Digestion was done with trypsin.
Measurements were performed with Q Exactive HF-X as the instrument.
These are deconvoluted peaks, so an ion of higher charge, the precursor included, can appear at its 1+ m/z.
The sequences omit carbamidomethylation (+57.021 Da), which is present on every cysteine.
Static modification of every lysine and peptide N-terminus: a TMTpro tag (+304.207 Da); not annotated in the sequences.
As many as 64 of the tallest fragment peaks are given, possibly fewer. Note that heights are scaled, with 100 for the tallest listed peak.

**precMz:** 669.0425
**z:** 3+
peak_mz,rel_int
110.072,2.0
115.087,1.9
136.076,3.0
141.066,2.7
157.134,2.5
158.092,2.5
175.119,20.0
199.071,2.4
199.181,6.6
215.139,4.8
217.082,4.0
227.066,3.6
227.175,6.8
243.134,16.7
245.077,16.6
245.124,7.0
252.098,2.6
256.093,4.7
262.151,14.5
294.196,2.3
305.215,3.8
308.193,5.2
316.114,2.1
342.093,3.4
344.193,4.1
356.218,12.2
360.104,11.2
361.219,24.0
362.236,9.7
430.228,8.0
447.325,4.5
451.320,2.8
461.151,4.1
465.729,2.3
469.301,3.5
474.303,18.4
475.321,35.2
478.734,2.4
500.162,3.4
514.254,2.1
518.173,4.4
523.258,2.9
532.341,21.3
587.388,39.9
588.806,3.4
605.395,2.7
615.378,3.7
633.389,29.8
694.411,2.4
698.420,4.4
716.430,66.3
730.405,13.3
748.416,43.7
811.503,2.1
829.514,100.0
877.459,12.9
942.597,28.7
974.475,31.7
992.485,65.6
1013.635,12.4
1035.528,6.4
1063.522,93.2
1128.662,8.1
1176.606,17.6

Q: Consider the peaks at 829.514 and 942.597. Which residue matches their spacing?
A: The match is leucine or isoleucine (L/I): gap 113.083, residue mass 113.084.

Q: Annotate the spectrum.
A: [(175.12, "y1 +R"), (262.15, "y2 +S"), (361.22, "y3 +V"), (474.30, "y4 +L"), (587.39, "y5 +I"), (294.20, "y5(2+)"), (716.43, "y6 +E"), (829.51, "y7 +I"), (942.60, "y8 +I"), (1013.64, "y9 +A"), (1128.66, "y10 +D"), (362.24, "b1 +G"), (475.32, "b2 +L"), (532.34, "b3 +G"), (633.39, "b4 +T"), (748.42, "b5 +D"), (877.46, "b6 +E"), (992.49, "b7 +D"), (1063.52, "b8 +A"), (1176.61, "b9 +I"), (158.09, "y1-NH3"), (245.12, "y2-NH3"), (344.19, "y3-NH3"), (698.42, "y6-H2O"), (811.50, "y7-H2O"), (615.38, "b4-H2O"), (730.41, "b5-H2O"), (974.48, "b7-H2O"), (447.33, "a2"), (605.40, "a4"), (1035.53, "a8"), (199.07, "internal TD-H2O"), (199.18, "internal II-CO"), (215.14, "internal IE-CO"), (217.08, "internal TD"), (227.07, "internal DE-H2O"), (227.18, "internal II"), (243.13, "internal IE"), (245.08, "internal DE"), (316.11, "internal EDA"), (342.09, "internal DED-H2O"), (356.22, "internal IIE"), (360.10, "internal DED"), (461.15, "internal TDED"), (469.30, "internal IIEI"), (305.22, "whole tag")]

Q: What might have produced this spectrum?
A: GLGTDEDAIIEILVSR (confidence 0.99)

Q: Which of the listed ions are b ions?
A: b1, b2, b3, b4, b5, b6, b7, b8 and b9.